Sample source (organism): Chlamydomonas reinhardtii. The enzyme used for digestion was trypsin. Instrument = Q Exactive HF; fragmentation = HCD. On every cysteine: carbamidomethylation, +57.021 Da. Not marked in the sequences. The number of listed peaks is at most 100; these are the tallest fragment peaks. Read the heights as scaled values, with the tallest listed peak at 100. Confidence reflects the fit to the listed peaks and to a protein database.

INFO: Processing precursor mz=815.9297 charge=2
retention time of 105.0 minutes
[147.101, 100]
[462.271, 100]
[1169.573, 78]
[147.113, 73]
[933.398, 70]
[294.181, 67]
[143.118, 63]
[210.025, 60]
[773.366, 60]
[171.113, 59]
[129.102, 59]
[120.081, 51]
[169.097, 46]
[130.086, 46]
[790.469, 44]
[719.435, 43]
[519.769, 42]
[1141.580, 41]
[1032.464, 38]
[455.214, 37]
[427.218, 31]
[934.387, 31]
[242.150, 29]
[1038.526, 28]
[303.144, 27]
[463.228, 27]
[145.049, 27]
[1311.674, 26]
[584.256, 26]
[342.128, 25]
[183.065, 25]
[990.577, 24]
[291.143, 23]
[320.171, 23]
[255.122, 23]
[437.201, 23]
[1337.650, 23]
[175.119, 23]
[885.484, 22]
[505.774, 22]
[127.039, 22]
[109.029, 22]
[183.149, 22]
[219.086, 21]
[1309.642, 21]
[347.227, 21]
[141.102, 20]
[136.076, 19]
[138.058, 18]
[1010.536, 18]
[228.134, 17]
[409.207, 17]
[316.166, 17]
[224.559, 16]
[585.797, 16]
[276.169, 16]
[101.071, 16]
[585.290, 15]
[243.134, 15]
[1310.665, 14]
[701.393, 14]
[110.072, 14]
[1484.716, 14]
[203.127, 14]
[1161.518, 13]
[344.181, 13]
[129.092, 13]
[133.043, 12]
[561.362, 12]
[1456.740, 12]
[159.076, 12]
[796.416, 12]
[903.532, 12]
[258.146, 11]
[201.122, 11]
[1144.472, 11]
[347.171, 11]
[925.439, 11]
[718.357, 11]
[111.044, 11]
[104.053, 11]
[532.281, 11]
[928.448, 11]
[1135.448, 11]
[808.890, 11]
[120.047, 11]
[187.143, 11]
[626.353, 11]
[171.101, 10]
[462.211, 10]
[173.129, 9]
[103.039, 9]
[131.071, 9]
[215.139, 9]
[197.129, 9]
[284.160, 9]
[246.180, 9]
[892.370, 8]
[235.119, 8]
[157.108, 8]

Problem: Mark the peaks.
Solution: 147.113 = y1 +K | 294.181 = y2 +F | 462.271 = y4 +PA | 1311.674 = y11 | 320.171 = b2 +YR | 796.416 = b6 | 925.439 = b7 +E | 463.228 = b7^2 | 1038.526 = b8 +L | 519.769 = b8^2 | 1169.573 = b9 +M | 585.290 = b9^2 | 1337.650 = b11 +PA | 1484.716 = b12 +F | 129.102 = y1-H2O | 130.086 = y1-NH3 | 276.169 = y2-H2O | 303.144 = b2-NH3 | 1010.536 = a8 | 1141.580 = a9 | 1456.740 = a12 | 316.166 = PAF internal | 104.053 = immonium M | 110.072 = immonium H | 120.081 = immonium F | 136.076 = immonium Y | 585.797 = b9^2 M+1

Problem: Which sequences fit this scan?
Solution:
* YRPHLEELMPAFK (prob. 98%)

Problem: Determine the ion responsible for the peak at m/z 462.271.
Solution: m/z 462.271 is y4: the last 4 residues (PAFK), charge 1+.

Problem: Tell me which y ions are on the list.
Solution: y1, y2, y4 and y11.

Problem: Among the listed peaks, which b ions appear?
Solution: b2, b6, b7, b8, b9, b11 and b12.